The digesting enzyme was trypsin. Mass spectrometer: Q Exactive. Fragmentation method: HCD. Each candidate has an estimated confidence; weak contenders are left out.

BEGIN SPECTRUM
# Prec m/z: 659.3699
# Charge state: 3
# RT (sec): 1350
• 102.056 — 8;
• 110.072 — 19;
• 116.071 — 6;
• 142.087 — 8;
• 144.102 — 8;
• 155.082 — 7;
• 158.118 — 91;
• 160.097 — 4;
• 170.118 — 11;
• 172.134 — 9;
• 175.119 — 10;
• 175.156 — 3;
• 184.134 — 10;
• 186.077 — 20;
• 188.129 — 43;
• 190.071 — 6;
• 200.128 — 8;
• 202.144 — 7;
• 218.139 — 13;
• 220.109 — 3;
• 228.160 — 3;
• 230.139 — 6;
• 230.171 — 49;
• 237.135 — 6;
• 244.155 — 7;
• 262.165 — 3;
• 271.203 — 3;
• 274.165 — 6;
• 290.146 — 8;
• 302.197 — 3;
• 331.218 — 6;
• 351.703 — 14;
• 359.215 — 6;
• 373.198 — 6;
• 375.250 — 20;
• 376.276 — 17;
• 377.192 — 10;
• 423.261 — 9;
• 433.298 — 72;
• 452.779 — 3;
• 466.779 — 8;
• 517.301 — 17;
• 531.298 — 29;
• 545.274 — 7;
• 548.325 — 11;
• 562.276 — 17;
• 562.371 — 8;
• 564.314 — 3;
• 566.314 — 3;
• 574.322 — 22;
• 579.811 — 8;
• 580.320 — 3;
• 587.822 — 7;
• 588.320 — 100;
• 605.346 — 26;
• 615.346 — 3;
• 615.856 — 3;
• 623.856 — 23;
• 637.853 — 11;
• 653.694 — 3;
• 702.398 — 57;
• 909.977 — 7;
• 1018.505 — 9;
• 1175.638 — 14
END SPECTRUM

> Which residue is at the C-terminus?
Lysine, symbol K.

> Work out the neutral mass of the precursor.
The calculation (m/z − 1.00728) × 3 returns 1975.088 Da.

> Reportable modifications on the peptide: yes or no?
Yes, it has a TMT 6/10/11-plex tag on the N-terminus, a TMT 6/10/11-plex tag on K2 and a TMT 6/10/11-plex tag on K12.

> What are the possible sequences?
(+229.16)-EK(+229.16)ESENVPGDGK(+229.16)
Chance of being right: 0.99

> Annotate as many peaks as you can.
102.056 (imm. E), 155.082 (int. PG), 230.171 (intact tag), 331.218 (a_1), 351.703 (y_5(2+)), 359.215 (b_1), 376.276 (y_1), 423.261 (b_3(2+)), 433.298 (y_2), 466.779 (b_4(2+)), 531.298 (b_5(2+)), 548.325 (y_3), 579.811 (b_6-NH3(2+)), 588.320 (b_6(2+)), 605.346 (y_4), 637.853 (b_7(2+)), 653.694 (precursor-NH3(3+)), 702.398 (y_5), 1175.638 (b_6)

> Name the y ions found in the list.
y1, y2, y3, y4 and y5.

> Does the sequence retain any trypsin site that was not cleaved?
After K2; 1 in total.

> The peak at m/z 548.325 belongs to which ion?
Ion: y_3. m/z: 548.325. Corresponds to the last 3 residues (DGK), charge 1+.